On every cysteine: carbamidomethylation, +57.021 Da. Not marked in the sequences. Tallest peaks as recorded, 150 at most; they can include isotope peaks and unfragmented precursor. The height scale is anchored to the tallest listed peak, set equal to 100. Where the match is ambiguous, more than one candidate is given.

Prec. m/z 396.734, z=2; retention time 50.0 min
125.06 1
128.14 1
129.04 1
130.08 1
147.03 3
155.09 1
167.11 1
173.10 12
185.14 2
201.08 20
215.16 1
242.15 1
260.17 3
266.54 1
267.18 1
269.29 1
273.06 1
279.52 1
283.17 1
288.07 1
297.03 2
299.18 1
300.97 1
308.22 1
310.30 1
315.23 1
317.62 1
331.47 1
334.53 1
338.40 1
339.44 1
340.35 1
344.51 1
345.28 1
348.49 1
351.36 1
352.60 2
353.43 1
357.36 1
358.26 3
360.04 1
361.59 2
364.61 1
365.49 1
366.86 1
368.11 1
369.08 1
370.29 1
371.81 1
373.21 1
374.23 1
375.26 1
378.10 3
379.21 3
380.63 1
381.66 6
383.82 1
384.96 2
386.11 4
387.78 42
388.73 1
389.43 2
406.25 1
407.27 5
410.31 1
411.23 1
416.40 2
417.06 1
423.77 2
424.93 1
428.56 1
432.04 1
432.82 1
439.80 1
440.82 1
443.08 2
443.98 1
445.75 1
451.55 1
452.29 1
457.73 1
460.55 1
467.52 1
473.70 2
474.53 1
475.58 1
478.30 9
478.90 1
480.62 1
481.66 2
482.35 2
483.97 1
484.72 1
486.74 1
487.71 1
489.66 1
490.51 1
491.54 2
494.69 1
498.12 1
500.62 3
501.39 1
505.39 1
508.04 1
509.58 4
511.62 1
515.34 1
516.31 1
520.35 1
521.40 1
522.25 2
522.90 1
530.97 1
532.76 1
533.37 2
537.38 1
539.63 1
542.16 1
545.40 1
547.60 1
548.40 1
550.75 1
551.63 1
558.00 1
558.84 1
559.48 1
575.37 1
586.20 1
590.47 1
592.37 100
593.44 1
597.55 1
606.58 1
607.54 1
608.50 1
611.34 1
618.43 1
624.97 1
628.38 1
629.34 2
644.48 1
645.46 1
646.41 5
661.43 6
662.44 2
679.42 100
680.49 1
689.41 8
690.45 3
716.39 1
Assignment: ISNAFLK
P(correct): 99%
Formula: C37H61N9O10
Share of listed intensity explained: 70%
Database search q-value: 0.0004
Source protein: Uncharacterized protein (NWMN_0948, A0A0H3KFN5)
Precursor neutral mass: 791.453 Da
Peak assignments: 147.03 [y_1], 260.17 [y_2], 407.27 [y_3], 478.30 [y_4], 592.37 [y_5], 679.42 [y_6], 201.08 [b_2], 386.11 [b_4], 646.41 [b_6], 661.43 [y_6-H2O], 173.10 [a_2], 358.26 [a_4], 387.78 [precursor-H2O(2+)], 593.44 [y_5 isotope], 662.44 [y_6-H2O isotope], 680.49 [y_6 isotope]

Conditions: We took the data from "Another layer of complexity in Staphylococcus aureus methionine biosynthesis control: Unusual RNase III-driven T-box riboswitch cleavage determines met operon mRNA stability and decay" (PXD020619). This one is from Staphylococcus aureus subsp. aureus str. Newman. Enzyme used for proteolysis: trypsin. Ions fragmented via CID. Fragment tolerance: 0.5 m/z.